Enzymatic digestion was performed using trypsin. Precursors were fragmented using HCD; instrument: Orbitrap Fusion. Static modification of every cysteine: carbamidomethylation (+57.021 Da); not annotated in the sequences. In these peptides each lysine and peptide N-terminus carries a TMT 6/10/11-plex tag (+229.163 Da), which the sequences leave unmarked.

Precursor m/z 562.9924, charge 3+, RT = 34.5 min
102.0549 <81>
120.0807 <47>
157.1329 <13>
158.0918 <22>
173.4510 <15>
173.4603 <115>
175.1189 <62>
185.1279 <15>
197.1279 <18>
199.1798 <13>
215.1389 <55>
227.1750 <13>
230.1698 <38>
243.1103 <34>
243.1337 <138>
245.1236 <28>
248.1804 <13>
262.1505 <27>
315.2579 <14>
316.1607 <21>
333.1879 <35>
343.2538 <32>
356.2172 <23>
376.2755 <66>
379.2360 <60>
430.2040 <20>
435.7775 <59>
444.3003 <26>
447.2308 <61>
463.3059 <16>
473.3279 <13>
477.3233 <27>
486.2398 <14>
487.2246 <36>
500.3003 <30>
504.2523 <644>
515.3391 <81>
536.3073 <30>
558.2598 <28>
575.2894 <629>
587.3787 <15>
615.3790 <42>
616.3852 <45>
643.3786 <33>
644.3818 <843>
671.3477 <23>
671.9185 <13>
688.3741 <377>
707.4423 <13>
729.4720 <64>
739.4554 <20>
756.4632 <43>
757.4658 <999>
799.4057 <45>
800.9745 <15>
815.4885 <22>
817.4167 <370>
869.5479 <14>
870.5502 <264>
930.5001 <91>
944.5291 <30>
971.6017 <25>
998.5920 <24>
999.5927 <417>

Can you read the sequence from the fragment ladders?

A neutral mass of 1685.955 Da follows from the precursor at m/z 562.9924 with charge 3+.

y-ion ladder, read starting at the C-terminus, from H2O plus a proton (19.018):
y1 175.1189: +156.1011 = R
y2 262.1505: +87.0316 = S
y3 333.1879: +71.0374 = A
y4 447.2308: +114.0429 = N
y5 504.2523: +57.0215 = G
y6 575.2894: +71.0371 = A
y7 688.3741: +113.0847 = L/I
y8 817.4167: +129.0426 = E
y9 930.5001: +113.0834 = L/I
How far from the last y ion to MH+? 756.46 = an open gap

Stepping through the b ions from the N-terminus, beginning from a proton (1.007):
b1 343.2538: +342.2465 = L/I with the terminal +229.16
b2 444.3003: +101.0465 = T
b3 515.3391: +71.0388 = A
b4 644.3818: +129.0427 = E
b5 757.4658: +113.0840 = L/I
b6 870.5502: +113.0844 = L/I
b7 999.5927: +129.0425 = E

LTAEILELAGNASR matches; calculated mass 1685.951 Da. The ladders do not distinguish L from I.

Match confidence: 0.99
Matched peaks: 102.0549 = immonium E, 157.1329 = int. LA-CO, 158.0918 = y1-NH3, 175.1189 = y1, 185.1279 = int. LA, 199.1798 = int. IL-CO, 215.1389 = int. EI-CO, 227.1750 = int. IL, 230.1698 = intact tag, 243.1103 = int. AGN, 243.1337 = int. EI, 245.1236 = y2-NH3, 262.1505 = y2, 315.2579 = a1, 316.1607 = y3-NH3, 333.1879 = y3, 343.2538 = b1, 356.2172 = int. EIL, 430.2040 = y4-NH3, 444.3003 = b2, 447.2308 = y4, 486.2398 = y5-H2O, 487.2246 = y5-NH3, 504.2523 = y5, 515.3391 = b3, 558.2598 = y6-NH3, 575.2894 = y6, 616.3852 = a4, 644.3818 = b4, 671.3477 = y7-NH3, 688.3741 = y7, 729.4720 = a5, 739.4554 = b5-H2O, 757.4658 = b5, 799.4057 = y8-H2O, 817.4167 = y8, 870.5502 = b6, 930.5001 = y9, 971.6017 = a7, 999.5927 = b7